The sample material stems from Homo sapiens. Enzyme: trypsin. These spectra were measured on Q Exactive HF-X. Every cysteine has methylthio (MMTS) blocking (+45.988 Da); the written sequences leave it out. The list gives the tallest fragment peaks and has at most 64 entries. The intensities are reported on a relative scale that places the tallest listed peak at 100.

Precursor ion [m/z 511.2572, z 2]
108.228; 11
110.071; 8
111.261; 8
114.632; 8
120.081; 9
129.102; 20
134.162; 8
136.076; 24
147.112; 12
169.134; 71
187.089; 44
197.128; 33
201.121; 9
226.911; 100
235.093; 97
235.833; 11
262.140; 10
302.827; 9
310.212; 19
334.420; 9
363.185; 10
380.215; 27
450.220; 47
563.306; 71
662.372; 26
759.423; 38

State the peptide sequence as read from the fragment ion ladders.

The uncharged mass of the precursor at m/z 511.2572 (2+) is 1020.500 Da.

In the y series, reading runs from the C-terminus and begins at water plus a proton (19.018):
y1 147.112: +128.094 = K
y2 262.140: +115.028 = D
y3 363.185: +101.045 = T
y4 450.220: +87.035 = S
y5 563.306: +113.086 = L/I
y6 662.372: +99.066 = V
y7 759.423: +97.051 = P
How far from the last y ion to MH+? 262.08 = a gap that fits C(+45.99) + L/I, or D + F, or M + M (order open)

That gives <gap 262.08>PVLSTDK; these steps do not settle the rest. L is written for L/I.

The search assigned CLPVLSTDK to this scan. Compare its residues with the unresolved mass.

- C[Methylthio]L: calculated 262.081, observed 262.08
Peptide mass: 1020.498 Da (calculated).

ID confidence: 0.99
Peaks accounted for:
ion	m/z
y1	147.11
y2	262.14
y3	363.19
y4	450.22
y5	563.31
y6	662.37
y7	759.42
y7++	380.22
y1-H2O	129.10
a2	235.09
internal PV-CO	169.13
internal PV	197.13
internal LS	201.12
internal LPV	310.21